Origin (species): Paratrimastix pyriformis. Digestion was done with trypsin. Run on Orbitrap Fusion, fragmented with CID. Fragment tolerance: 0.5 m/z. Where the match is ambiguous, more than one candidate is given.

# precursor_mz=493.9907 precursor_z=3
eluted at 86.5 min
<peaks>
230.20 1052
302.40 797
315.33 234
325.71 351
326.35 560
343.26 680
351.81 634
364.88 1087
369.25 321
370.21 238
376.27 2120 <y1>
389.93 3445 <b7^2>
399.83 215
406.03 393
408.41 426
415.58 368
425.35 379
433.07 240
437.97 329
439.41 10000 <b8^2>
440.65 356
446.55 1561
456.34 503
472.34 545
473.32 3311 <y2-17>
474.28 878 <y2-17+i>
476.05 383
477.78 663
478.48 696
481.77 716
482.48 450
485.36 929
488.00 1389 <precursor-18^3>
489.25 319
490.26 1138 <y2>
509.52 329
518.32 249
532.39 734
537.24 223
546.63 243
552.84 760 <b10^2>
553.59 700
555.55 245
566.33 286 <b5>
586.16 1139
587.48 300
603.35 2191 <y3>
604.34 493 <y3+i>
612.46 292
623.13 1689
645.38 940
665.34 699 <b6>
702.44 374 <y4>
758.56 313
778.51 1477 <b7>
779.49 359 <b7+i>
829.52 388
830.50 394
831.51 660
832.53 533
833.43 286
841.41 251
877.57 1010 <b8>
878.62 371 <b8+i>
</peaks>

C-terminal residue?
Lysine [K].

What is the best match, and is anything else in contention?
- NRVPVVLVLNK[TMT6plex] [confident]